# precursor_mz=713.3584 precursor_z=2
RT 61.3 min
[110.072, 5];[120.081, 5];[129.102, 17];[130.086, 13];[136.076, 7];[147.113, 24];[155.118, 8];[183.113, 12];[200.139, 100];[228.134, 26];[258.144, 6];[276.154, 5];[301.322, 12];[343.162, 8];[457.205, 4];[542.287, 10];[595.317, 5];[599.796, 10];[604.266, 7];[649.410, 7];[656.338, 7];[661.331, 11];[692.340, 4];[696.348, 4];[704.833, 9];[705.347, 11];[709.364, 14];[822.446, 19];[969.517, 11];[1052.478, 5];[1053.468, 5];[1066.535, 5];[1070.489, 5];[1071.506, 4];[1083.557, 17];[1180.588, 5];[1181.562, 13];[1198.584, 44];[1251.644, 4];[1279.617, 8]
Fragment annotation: 147.113 (y1 +K) | 276.154 (y2 +E) | 595.317 (y4 +RY) | 709.364 (y5 +N) | 822.446 (y6 +L) | 969.517 (y7 +F) | 1083.557 (y8 +N) | 542.287 (y8(2+)) | 1198.584 (y9 +D) | 599.796 (y9(2+)) | 656.338 (y10(2+) +I) | 228.134 (b2 +NI) | 343.162 (b3 +D) | 457.205 (b4 +N) | 604.266 (b5 +F) | 1279.617 (b10) | 129.102 (y1-H2O) | 130.086 (y1-NH3) | 258.144 (y2-H2O) | 692.340 (y5-NH3) | 1066.535 (y8-NH3) | 1181.562 (y9-NH3) | 200.139 (a2) | 120.081 (F immonium) | 136.076 (Y immonium)
Candidates, best first: {"NIDNFLNRYEK": 0.99}
Formula: C63H96N18O20
Precursor error: -1.8 ppm
Share of listed intensity explained: 78%
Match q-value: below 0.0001
Protein match: Rho-associated protein kinase 2 (Rock2, P70336)
Neutral mass: 1424.702 Da

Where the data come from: Organism(s): Mus musculus. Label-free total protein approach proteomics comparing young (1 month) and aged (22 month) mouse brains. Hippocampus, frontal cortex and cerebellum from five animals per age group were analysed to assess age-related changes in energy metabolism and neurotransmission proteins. Experimental condition: strain: C57BL/10J; extract: SDS lysate, MED FASP LysC and trypsin digest. The digest was prepared with trypsin. Acquisition: HCD on Q Exactive HF.